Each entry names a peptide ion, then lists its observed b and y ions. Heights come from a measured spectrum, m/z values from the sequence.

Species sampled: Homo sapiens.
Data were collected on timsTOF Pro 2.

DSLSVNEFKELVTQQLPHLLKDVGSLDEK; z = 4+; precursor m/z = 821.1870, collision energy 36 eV
276.16 443 y2
316.15 236 b3
391.18 132 y3
403.18 500 b4
502.25 113 b5
510.75 528 b9^2
552.30 94 y10^2
575.27 462 b10^2
591.30 226 y5
608.84 820 y11^2
616.29 396 b6
631.82 707 b11^2
648.32 405 y6
677.37 961 y12^2
681.35 207 b12^2
725.90 679 y13^2
745.34 386 b7
747.39 207 y7
782.44 763 y14^2
846.47 914 y15^2
862.42 189 y8
892.40 217 b8
910.50 132 y16^2
916.48 104 b16^2
961.02 999 y17^2
990.51 368 y9
1010.56 424 y18^2
1067.10 368 y19^2
1103.59 264 y10
1131.62 189 y20^2
1146.62 273 b20^2
1149.54 452 b10
1195.67 434 y21^2
1216.68 94 y11
1262.63 283 b11
1361.69 245 b12
1390.75 113 y24^2
1450.79 481 y13

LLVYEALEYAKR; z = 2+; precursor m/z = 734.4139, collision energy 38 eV
227.18 500 b2
326.24 333 b3
374.25 999 y3
537.31 466 y4
666.36 355 y5
689.39 422 b6
779.44 311 y6
850.48 322 y7
979.52 455 y8
1142.58 522 y9
1241.65 366 y10
1354.74 278 y11

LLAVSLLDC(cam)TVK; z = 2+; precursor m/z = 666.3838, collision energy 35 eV
298.21 357 b3
507.26 571 y4
622.29 714 y5
735.37 196 y6
848.45 196 y7
935.49 214 y8
1034.56 410 y9
1105.59 999 y10

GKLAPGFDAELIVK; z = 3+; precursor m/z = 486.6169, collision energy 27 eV
359.27 416 y3
370.24 937 b4
467.77 666 y8^2
472.35 583 y4
524.32 541 b6
544.80 562 y10^2
601.39 999 y5
671.39 125 b7
672.43 312 y6
786.41 135 b8
787.46 270 y7
991.55 114 y9

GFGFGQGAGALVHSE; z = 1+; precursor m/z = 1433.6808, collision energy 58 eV
372.15 359 y3
584.30 999 y5
655.34 328 y6
712.36 624 y7
722.33 172 b8
783.40 156 y8
840.42 359 y9
850.38 624 b10
963.47 718 b11
1062.54 437 b12
1172.57 187 y12
1199.60 562 b13
1229.59 827 y13
1286.63 156 b14
1376.66 702 y14

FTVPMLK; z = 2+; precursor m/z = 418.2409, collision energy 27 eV
249.12 87 b2
260.20 173 y2
391.24 156 y3
488.29 999 y4
587.36 184 y5
688.41 80 y6

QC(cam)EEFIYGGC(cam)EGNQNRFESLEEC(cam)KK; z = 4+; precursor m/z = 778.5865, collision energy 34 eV
289.10 642 b2
418.14 135 b3
435.24 119 y3
547.18 664 b4
564.28 59 y4
663.33 259 y10^2
693.32 113 y5
694.25 999 b5
720.35 378 y11^2
807.33 227 b6
841.40 227 y13^2
869.91 297 y14^2
893.44 248 y7
934.43 497 y15^2
970.40 286 b7
1014.45 243 y16^2
1022.48 205 y8
1027.42 167 b8
1042.96 194 y17^2
1045.43 313 b17^2
1071.47 497 y18^2
1084.44 54 b9
1109.95 76 b18^2
1153.00 454 y19^2
1153.47 54 b19^2
1209.54 130 y20^2

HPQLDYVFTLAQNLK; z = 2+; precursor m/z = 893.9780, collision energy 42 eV
235.12 632 b2
260.20 588 y2
476.26 162 b4
502.30 323 y4
573.34 999 y5
591.29 162 b5
686.42 353 y6
787.47 338 y7
853.42 720 b7
1000.49 176 b8
1033.60 323 y9
1101.54 661 b9
1196.67 338 y10
1214.62 397 b10
1285.66 162 b11
1311.69 749 y11
1424.78 294 y12
1552.84 514 y13

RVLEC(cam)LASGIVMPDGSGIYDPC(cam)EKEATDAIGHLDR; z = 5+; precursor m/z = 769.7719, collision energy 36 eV
290.15 612 y2
386.21 569 b6^2
391.22 269 y7^2
421.73 419 b7^2
493.76 784 b9^2
498.30 892 b4
499.26 451 y9^2
534.78 365 y10^2
540.29 118 y4
550.30 430 b10^2
597.31 580 y5
599.30 505 y11^2
658.33 516 b5
663.34 881 y12^2
710.39 827 y6
727.87 344 y13^2
771.42 408 b6
781.43 398 y7
807.88 698 y14^2
842.46 290 b7
843.42 236 b16^2
856.41 559 y15^2
896.46 269 y8
913.92 140 y16^2
929.49 623 b8
986.51 505 b9
995.45 806 y17^2
997.51 430 y9
1068.54 269 y10
1080.50 537 y19^2
1099.59 118 b10
1116.05 107 b21^2
1152.53 634 y21^2
1197.59 494 y11
1198.66 226 b11
1210.05 999 y22^2
1258.57 107 y23^2
1260.58 430 b23^2
1329.70 462 b12
1454.72 537 y13
1541.78 118 b14
1614.75 107 y14

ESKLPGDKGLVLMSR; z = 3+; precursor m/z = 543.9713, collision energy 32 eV
393.19 437 y3
458.26 974 b4
506.28 612 y4
586.83 812 y11^2
605.34 150 y5
718.43 137 y6
775.45 999 y7
903.54 275 y8

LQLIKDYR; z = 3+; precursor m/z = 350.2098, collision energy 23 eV
338.18 928 y2
355.23 400 b3
453.21 999 y3
581.30 328 y4
694.39 699 y5

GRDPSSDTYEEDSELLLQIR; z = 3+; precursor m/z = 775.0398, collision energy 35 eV
265.18 474 y4^2
288.20 187 y2
329.16 331 b3
408.68 93 b8^2
416.26 633 y3
490.21 417 b9^2
513.24 288 b5
529.35 999 y4
554.73 345 b10^2
600.27 72 b6
608.33 194 y10^2
619.25 439 b11^2
642.43 941 y5
676.77 266 b12^2
715.30 525 b7
720.28 259 b13^2
755.51 295 y6
784.80 446 b14^2
816.35 309 b8
841.34 165 b15^2
884.56 439 y7
897.89 323 b16^2
954.43 180 b17^2
971.59 381 y8
979.41 72 b9
1075.00 633 b19^2
1086.62 446 y9
1108.45 661 b10
1133.55 72 y19^2
1215.66 611 y10
1237.50 79 b11
1344.70 259 y11
1352.52 359 b12
1681.68 172 b15

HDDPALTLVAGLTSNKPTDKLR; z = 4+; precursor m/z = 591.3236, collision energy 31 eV
288.20 353 y2
368.12 267 b3
375.67 465 b7^2
416.30 336 y3
465.17 422 b4
529.80 560 y9^2
536.21 586 b5
580.33 422 y10^2
636.87 344 y11^2
649.29 586 b6
665.38 999 y12^2
700.90 301 y13^2
729.43 344 y6
750.34 95 b7
750.43 663 y14^2
806.97 224 y15^2
857.50 422 y16^2
857.52 336 y7
863.43 379 b8
962.49 86 b9
1159.64 276 y10
1329.75 422 y12

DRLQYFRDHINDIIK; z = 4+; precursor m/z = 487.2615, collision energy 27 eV
385.22 126 b3
488.31 60 y4
513.28 251 b4
547.77 999 b8^2
602.35 268 y5
616.30 360 b9^2
715.43 55 y6
729.87 644 b11^2
787.38 300 b12^2
823.41 126 b6
979.51 224 b7
1094.54 115 b8